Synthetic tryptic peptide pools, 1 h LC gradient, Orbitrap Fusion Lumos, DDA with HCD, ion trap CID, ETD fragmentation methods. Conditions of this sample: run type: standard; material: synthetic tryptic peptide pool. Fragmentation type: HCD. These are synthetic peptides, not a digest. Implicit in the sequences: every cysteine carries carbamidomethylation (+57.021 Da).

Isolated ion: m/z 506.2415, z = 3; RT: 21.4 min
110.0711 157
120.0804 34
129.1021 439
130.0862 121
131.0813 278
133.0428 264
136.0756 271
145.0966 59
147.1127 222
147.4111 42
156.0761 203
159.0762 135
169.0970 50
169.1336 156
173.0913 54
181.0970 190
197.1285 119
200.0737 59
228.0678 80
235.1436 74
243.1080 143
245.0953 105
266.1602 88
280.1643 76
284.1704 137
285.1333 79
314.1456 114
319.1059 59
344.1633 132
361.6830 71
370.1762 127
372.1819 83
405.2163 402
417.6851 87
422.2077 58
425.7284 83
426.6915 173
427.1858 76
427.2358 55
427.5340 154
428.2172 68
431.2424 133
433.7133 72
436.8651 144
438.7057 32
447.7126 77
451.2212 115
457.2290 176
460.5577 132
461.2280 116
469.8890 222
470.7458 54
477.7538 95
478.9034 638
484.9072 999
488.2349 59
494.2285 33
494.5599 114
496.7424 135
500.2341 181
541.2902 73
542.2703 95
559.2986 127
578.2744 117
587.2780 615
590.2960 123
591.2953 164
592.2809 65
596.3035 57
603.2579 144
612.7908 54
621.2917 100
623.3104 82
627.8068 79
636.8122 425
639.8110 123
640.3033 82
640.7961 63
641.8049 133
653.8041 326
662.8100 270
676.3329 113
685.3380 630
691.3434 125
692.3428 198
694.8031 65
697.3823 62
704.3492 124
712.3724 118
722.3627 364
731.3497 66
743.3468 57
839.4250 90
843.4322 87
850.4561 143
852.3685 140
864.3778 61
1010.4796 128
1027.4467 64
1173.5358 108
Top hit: M(+15.99)PVYCKYQFHK
Confidence: almost certain
Runners-up: none in contention
PTMs: oxidation on M1
Formula: C70H101N17O17S2
Error: +1.6 ppm
Bond coverage: 10 of 10
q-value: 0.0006
Observed mass: 1515.703 Da
Order not shown by the fragments: none
Annotation: immonium H = 110.0711 | immonium F = 120.0804 | y1-H2O = 129.1021 | y1-NH3 = 130.0862 | immonium C(cam) = 133.0428 | immonium Y = 136.0756 | y1 = 147.1127 | b2-CH4SO = 181.0970 | b2 = 245.0953 | y2-H2O = 266.1602 | b3-CH4SO = 280.1643 | y2 = 284.1704 | b3 = 344.1633 | y5 2+ = 361.6830 | y6 2+ = 425.7284 | y3 = 431.2424 | y10 3+ = 457.2290 | prec-CH4SO 3+ = 484.9072 | prec-H2O 3+ = 500.2341 | y4-H2O = 541.2902 | y4-NH3 = 542.2703 | y4 = 559.2986 | y8 2+ = 587.2780 | b5-CH4SO = 603.2579 | y9 2+ = 636.8122 | y10 2+ = 685.3380 | y5 = 722.3627 | b6-CH4SO = 731.3497 | y6 = 850.4561 | y7 = 1010.4796